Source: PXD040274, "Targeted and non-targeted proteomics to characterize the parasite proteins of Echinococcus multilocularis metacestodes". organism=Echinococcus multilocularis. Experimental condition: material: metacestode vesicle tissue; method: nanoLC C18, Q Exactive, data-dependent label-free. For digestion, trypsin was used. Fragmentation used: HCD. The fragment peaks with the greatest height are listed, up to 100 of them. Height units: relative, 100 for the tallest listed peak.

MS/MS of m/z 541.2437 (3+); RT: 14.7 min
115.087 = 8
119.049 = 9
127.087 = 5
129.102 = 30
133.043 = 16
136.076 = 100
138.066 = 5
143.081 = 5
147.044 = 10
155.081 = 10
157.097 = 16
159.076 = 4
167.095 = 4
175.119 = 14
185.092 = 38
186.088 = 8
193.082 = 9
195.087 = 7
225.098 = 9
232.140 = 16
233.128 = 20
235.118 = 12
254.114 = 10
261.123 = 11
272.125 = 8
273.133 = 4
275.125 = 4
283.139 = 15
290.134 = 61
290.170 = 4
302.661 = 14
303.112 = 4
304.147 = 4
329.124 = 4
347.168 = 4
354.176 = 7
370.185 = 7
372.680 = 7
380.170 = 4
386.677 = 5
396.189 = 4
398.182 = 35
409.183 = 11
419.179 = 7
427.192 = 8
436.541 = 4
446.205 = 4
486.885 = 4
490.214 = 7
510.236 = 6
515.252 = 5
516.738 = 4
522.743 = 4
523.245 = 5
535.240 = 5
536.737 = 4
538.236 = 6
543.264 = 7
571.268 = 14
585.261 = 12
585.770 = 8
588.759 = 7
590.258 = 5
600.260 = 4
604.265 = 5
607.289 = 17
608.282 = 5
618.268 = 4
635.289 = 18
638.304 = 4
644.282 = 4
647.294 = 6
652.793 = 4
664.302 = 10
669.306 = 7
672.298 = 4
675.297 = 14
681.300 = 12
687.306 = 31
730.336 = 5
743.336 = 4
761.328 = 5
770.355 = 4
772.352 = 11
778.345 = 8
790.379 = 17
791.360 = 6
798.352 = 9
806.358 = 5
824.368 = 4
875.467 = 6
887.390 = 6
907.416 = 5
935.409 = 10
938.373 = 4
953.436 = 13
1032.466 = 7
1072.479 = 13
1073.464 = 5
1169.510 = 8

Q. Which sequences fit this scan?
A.
1. YPGQASGHHPYHPSS (confident)

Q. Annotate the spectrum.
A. y2 (193.082), y3 (290.134), y4 (427.192), y5 (590.258), y6 (687.306), y7 (824.368), y11++ (588.759), y12++ (652.793), y13++ (681.300), y14+++ (486.885), b2 (261.123), b4 (446.205), b6 (604.265), b8 (798.352), b9 (935.409), b10 (1032.466), b10++ (516.738), y3-H2O (272.125), y4-H2O (409.183), y6-H2O (669.306), y7-H2O (806.358), y12-NH3++ (644.282), y13-H2O++ (672.298), a2 (233.128), a8 (770.355), a9 (907.416), p-H2O+++ (535.240), int(PGQ) (283.139), int(PGQA) (354.176), int(HPY) (398.182), int(SGHH) (419.179), Y immonium (136.076)